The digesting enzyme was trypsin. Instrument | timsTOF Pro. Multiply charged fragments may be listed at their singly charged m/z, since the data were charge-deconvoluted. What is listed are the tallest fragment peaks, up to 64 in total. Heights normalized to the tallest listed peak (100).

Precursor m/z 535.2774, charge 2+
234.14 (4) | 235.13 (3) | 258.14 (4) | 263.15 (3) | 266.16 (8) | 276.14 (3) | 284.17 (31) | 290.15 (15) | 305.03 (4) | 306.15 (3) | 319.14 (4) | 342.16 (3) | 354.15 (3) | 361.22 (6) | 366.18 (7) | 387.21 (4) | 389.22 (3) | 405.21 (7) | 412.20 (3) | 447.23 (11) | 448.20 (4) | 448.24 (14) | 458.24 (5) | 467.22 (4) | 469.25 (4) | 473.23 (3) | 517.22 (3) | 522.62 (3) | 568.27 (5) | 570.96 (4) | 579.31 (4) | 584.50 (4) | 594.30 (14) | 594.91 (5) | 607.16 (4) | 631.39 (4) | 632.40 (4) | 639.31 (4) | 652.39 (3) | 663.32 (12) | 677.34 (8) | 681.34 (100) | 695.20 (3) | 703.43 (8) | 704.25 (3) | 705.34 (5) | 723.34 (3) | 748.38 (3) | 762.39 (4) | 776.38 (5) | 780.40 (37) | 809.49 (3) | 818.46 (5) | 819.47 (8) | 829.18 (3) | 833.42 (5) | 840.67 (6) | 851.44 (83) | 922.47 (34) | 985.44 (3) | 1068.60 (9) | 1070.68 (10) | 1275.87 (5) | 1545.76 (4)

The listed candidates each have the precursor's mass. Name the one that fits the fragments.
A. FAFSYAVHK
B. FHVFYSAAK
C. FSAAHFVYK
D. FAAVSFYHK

The answer is FAAVSFYHK, option D. Match counts for b and y ions: 4 for A, 1 for B, 2 for C and 9 for D.

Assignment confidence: firm, 99%
Explained peaks: 284.17: y(2), 447.23: y(3), 594.30: y(4), 681.34: y(5), 780.40: y(6), 851.44: y(7), 922.47: y(8), 290.15: b(3), 389.22: b(4), 266.16: y(2)-H2O, 663.32: y(5)-H2O, 762.39: y(6)-H2O, 833.42: y(7)-H2O, 458.24: b(5)-H2O, 361.22: a(4), 258.14: internal AVS, 405.21: internal AVSF, 448.20: internal FYH